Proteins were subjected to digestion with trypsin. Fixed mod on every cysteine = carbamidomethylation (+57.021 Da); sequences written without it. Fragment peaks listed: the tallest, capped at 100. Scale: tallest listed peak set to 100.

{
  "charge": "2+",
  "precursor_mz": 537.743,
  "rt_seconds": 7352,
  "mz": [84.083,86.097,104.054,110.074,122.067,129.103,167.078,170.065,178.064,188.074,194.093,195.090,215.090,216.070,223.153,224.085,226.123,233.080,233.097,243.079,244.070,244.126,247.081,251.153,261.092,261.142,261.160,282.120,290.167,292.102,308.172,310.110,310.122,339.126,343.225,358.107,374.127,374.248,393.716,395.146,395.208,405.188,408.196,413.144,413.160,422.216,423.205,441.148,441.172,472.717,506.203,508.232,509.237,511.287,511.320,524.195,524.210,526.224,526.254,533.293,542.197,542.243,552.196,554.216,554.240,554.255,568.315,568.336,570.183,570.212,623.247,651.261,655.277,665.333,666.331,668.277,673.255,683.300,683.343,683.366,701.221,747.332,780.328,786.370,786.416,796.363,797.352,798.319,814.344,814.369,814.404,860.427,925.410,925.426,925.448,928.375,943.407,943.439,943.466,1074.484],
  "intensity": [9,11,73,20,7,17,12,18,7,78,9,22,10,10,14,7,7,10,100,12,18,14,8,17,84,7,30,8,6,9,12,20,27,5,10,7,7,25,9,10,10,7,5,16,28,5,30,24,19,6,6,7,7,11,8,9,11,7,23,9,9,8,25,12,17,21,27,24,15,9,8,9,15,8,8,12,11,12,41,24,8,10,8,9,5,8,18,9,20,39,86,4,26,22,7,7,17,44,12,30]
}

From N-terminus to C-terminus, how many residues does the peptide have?
It contains 9 residues.

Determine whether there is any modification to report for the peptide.
No reportable modification.

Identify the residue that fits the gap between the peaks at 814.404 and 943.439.
The separation is 129.035, consistent with glutamate (E) at residue mass 129.043.

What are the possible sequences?
- MEMDGHLNK | very strong, 99%

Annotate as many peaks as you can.
84.083 [K-NH3 immonium]; 86.097 [L/I immonium]; 104.054 [M immonium]; 110.074 [H immonium]; 129.103 [y1-H2O]; 233.097 [a2]; 243.079 [b2-H2O]; 244.126 [y2-NH3]; 261.092 [b2]; 261.160 [y2]; 308.172 [GHL internal]; 310.122 [DGH internal]; 374.127 [b3-H2O]; 374.248 [y3]; 422.216 [GHLN internal]; 423.205 [DGHL internal]; 511.287 [y4]; 568.315 [y5]; 665.333 [y6-H2O]; 666.331 [y6-NH3]; 673.255 [a6]; 683.343 [y6]; 701.221 [b6]; 796.363 [y7-H2O]; 797.352 [y7-NH3]; 814.344 [b7]; 814.404 [y7]; 925.426 [y8-H2O]; 928.375 [b8]; 943.439 [y8]; 1074.484 [prec]

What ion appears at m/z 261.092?
At m/z 261.092 the ion is b2, which denotes the first 2 residues (ME), charge 1+.

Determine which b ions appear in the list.
b2, b6, b7 and b8.

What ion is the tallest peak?
Assignment for m/z 233.097: a2, i.e. the first 2 residues (ME), charge 1+, minus CO.

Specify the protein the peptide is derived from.
45 kDa calcium-binding protein (sdf4, Q66JA6), residues 65 to 73 (shared; other genes: 1).